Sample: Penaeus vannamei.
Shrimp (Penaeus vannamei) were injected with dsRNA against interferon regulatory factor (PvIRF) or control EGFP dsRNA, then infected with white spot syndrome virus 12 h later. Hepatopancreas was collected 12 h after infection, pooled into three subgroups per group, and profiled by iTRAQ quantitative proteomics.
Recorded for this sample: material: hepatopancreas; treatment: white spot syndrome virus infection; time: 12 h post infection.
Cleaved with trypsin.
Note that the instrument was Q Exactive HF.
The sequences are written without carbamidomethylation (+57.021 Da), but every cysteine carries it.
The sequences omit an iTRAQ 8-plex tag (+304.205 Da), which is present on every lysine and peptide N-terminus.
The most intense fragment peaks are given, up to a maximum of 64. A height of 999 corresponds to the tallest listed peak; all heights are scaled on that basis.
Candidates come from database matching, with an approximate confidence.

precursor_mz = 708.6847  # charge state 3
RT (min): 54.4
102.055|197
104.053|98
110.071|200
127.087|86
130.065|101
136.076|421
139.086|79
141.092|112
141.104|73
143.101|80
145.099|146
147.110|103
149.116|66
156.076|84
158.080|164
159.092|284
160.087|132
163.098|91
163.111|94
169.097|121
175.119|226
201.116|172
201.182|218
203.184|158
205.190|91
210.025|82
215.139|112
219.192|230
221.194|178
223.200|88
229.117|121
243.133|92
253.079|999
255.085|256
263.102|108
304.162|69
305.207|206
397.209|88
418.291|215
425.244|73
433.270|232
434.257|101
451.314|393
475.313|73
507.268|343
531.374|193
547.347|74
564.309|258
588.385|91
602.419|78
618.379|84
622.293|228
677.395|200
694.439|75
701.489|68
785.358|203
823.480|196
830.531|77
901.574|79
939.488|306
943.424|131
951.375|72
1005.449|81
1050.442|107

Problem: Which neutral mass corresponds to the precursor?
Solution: 2123.032 Da, obtained as 3 × (m/z − 1.00728).

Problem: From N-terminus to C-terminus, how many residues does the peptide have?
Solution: It has 15 residues.

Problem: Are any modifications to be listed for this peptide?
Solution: Yes, this peptide has deamidation on N11.

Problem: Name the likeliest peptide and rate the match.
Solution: QMIFDLESAYN(deam)AFNR - strong

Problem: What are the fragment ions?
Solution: 102.055 = E immonium, 104.053 = M immonium, 136.076 = Y immonium, 175.119 = y1, 433.270 = b1, 507.268 = y4, 564.309 = b2, 622.293 = y5, 677.395 = b3, 785.358 = y6, 939.488 = b5, 943.424 = y8

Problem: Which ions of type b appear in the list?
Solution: b1, b2, b3 and b5.

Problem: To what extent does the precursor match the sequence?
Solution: theoretical_mz=708.6840; error=+1.0 ppm.

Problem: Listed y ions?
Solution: y1, y4, y5, y6 and y8.